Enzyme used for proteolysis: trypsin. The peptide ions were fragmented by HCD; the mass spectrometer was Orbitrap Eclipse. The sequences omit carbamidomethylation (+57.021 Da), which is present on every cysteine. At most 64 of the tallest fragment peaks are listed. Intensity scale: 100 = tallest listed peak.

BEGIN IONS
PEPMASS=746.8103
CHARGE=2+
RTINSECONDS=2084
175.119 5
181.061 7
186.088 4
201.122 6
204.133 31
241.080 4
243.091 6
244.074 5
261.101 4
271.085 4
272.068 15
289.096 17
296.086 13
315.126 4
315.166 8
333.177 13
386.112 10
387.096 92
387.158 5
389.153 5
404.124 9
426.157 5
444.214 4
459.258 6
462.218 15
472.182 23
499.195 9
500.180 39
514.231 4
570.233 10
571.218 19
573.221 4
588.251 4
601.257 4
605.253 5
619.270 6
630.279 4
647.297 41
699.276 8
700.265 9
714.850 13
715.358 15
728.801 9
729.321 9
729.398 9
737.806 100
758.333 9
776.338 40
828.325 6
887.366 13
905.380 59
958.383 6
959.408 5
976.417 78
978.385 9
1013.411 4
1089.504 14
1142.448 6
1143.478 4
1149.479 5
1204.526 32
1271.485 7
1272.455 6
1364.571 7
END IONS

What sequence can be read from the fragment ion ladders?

The precursor appears at m/z 746.8103 with charge 2+; its neutral mass is 1491.606 Da.

The y ladder begins at 19.018 (water plus a proton) and is read from the C-terminus:
y2 204.133: +185.115 = perhaps G + K (order unknown)
y3 333.177: +129.044 = E
y4 462.218: +129.041 = E
y6 647.297: +185.079 = perhaps A + N, or G + Q (order unknown)
y7 776.338: +129.041 = E
y8 905.380: +129.042 = E
y9 976.417: +71.037 = A
y10 1089.504: +113.087 = L/I
y11 1204.526: +115.022 = D
y12 1364.571: +160.045 = C(+57.02)
Gap from the last y ion to MH+: 128.04 = Q

From a start of one proton (1.007), the b ions read from the N-terminal end:
b2 289.096: +288.089 = perhaps C(+57.02) + Q (order unknown)
b3 404.124: +115.028 = D

Together the steps give QCDLAEE[gap 185.079]EE[gap 185.115], with each open stretch written as its mass. Each L may be isoleucine.

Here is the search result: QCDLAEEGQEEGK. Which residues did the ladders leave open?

The gap of 185.079 is GQ, calculated 185.080.
The gap of 185.115 is GK, calculated 185.116.
Total: 1491.615 Da calculated, 1491.606 Da from the precursor.

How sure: confident
Assigned peaks:
737.806	precursor-H2O++
387.096	b3-NH3+
976.417	y9+
905.380	y8+
647.297	y6+
776.338	y7+
500.180	b4-NH3+
1204.526	y11+
204.133	y2+
571.218	b5-NH3+
289.096	b2+
462.218	y4+
272.068	b2-NH3+
1089.504	y10+
887.366	y8-H2O+
333.177	y3+
386.112	b3-H2O+
570.233	b5-H2O+
700.265	b6-NH3+
758.333	y7-H2O+
404.124	b3+
499.195	b4-H2O+
699.276	b6-H2O+
315.166	y3-H2O+
1364.571	y12+
1271.485	b11-H2O+
1272.455	b11-NH3+
828.325	b7-H2O+
1142.448	b10-H2O+
271.085	b2-H2O+
315.126	int. EGQ
444.214	y4-H2O+
630.279	y6-NH3+
261.101	a2+
186.088	int. GQ